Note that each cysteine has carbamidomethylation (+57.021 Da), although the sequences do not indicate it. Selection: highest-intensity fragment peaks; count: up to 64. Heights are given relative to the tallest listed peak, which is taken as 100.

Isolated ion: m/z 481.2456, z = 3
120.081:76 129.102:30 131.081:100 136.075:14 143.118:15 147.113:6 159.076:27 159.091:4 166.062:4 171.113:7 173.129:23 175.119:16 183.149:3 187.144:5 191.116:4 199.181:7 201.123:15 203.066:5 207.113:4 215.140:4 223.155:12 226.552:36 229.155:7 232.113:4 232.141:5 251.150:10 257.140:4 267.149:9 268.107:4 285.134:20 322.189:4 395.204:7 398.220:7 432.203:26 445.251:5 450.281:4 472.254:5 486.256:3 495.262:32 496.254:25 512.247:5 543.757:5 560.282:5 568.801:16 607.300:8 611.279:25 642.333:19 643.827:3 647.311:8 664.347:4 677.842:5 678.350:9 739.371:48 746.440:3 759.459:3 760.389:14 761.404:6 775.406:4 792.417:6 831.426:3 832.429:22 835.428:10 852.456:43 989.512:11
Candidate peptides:
#1 SAFFHIKDTYGR	99%
Modified residues: none
Calculated mass: 1440.7150 Da
Precursor error: -0.0 ppm
Share of listed intensity explained: 64%
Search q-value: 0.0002
Protein match: Lysine--tRNA ligase (lysS, A0AAE6CDX0)
Taxon: Fervidobacterium changbaicum
Residues whose order the peaks leave open: none
Ion assignments:
ion	m/z
a2	131.081
imm. F	120.081
y6	739.371
y7	852.456
y8++	495.262
b2	159.076
internal FFH	432.203
y4	496.254
y5	611.279
internal FH	285.134
y10++	642.333
y9++	568.801
y1	175.119
imm. Y	136.075
internal HI-CO	223.155
y8	989.512
internal HI	251.150
y7-NH3	835.428
y3	395.204
internal FHI	398.220
y2	232.141
y11++	677.842
y9-NH3++	560.282
internal FH-CO	257.140
y8-H2O++	486.256

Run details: The sample under study is from Fervidobacterium changbaicum. Sample details: strain: CBS-1; genome: CP026721. For digestion, trypsin was used. What were the spectra measured on? Orbitrap Exploris 480.